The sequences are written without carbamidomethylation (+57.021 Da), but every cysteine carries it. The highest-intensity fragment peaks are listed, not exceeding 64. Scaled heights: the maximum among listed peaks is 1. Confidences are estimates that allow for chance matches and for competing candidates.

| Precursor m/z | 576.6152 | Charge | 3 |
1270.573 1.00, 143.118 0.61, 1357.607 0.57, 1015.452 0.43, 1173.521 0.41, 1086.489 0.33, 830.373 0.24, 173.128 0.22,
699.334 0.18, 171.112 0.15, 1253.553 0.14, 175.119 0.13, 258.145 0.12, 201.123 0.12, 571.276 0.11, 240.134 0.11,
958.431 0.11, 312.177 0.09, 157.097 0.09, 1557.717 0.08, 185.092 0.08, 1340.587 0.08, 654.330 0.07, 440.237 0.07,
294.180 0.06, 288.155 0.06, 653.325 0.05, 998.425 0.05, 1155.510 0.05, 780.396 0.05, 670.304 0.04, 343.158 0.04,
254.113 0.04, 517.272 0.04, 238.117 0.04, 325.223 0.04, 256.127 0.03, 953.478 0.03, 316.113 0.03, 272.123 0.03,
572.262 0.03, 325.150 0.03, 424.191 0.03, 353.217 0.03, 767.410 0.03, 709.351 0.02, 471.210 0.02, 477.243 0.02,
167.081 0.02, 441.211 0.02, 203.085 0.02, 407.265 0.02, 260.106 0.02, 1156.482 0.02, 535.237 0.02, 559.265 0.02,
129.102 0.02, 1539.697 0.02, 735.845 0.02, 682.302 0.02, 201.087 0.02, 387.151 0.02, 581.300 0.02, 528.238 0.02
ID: GISISPSAGQMQMQHR, confident
Mods: none
Theoretical neutral mass: 1726.8243 Da
Error: -0.3 ppm
Share of listed intensity explained: 89%
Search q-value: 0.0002
Peak identities: 143.118 = a2+ | 157.097 = int(SP-CO) | 167.081 = int(SP-H2O) | 171.112 = b2+ | 173.128 = int(IS-CO) | 175.119 = y1+ | 185.092 = int(SP) | 201.123 = int(IS) | 238.117 = int(PSA-H2O) | 240.134 = b3-H2O+ | 254.113 = int(SPS-H2O) | 256.127 = int(PSA) | 258.145 = b3+ | 260.106 = int(QM) | 272.123 = int(SPS) | 288.155 = int(SIS) | 312.177 = y2+ | 343.158 = int(SPSA) | 353.217 = b4-H2O+ | 440.237 = y3+ | 441.211 = int(PSAGQ) | 471.210 = y7-NH3++ | 535.237 = y9-NH3++ | 571.276 = y4+ | 670.304 = y12-H2O++ | 682.302 = y5-NH3+ | 699.334 = y5+ | 735.845 = y13++ | 830.373 = y6+ | 958.431 = y7+ | 998.425 = y8-NH3+ | 1015.452 = y8+ | 1086.489 = y9+ | 1155.510 = y10-H2O+ | 1173.521 = y10+ | 1253.553 = y11-NH3+ | 1270.573 = y11+ | 1340.587 = y12-NH3+ | 1357.607 = y12+ | 1557.717 = y14+

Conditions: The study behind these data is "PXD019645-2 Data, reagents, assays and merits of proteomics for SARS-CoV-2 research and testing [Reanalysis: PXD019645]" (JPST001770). The peptides come from proteins digested with trypsin. Mass spectrometer: Orbitrap Fusion Lumos.